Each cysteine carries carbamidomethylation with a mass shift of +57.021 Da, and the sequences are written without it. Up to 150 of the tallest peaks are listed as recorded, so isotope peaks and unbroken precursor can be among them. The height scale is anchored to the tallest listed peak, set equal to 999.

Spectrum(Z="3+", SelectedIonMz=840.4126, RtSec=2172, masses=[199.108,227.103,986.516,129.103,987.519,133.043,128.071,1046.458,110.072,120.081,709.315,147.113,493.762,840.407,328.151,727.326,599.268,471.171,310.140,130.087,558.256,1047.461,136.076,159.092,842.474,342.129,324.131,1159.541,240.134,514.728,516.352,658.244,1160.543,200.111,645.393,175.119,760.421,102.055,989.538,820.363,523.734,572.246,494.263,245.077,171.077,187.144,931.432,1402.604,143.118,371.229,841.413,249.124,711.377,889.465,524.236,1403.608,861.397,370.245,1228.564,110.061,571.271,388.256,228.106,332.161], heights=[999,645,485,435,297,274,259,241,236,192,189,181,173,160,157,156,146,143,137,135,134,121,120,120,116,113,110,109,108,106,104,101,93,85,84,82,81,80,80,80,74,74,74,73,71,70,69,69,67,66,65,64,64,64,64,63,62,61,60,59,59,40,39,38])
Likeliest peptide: [Delta:H(2)C(2)]-AETFTFHADICTLPEDEKQIK
Assignment confidence: 85%
Other candidates: something unlisted - 15%
Modifications: an acetaldehyde adduct on the N-terminus
Calculated mass: 2518.2050 Da
Precursor mass error: +4.4 ppm
Explained intensity: 79%
Cleavages seen: 12 of 20
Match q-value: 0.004
Source protein: Albumin (ALB, P35747)
Organism: Equus caballus
Observed mass: 2518.216 Da
Annotated peaks: immonium E at 102.06 | immonium H at 110.07 | immonium F at 120.08 | y1-H2O at 129.10 | y1-NH3 at 130.09 | immonium C(cam) at 133.04 | y1 at 147.11 | a2 at 199.11 | a2 M+1 at 200.11 | b2 at 227.10 | b2 M+1 at 228.11 | ED internal at 245.08 | TF internal at 249.12 | b3-H2O at 310.14 | HAD internal at 324.13 | b3 at 328.15 | PED internal at 342.13 | y3-H2O at 370.25 | y3-NH3 at 371.23 | y3 at 388.26 | PEDE internal at 471.17 | y8++ at 493.76 | y8++ M+1 at 494.26 | b9-H2O++ at 514.73 | y4 at 516.35 | b9++ at 523.73 | b9++ M+1 at 524.24 | b5-H2O at 558.26 | b10-H2O++ at 571.27 | PEDEK internal at 599.27 | y5 at 645.39 | PEDEKQ internal at 727.33 | y6 at 760.42 | p+++ at 840.41 | y7 at 889.47 | b8 at 931.43 | y8 at 986.52 | y8 M+1 at 987.52 | b9 at 1046.46 | b9 M+1 at 1047.46 | b10 at 1159.54 | b10 M+1 at 1160.54 | b12-H2O at 1402.60 | b12-H2O M+1 at 1403.61

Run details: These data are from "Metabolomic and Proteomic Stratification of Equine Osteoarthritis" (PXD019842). In terms of species, the sample is from Equus caballus. Recorded for this sample: material: synovial fluid; extract: native (no depletion). The protease used was trypsin. Data were collected on Q Exactive.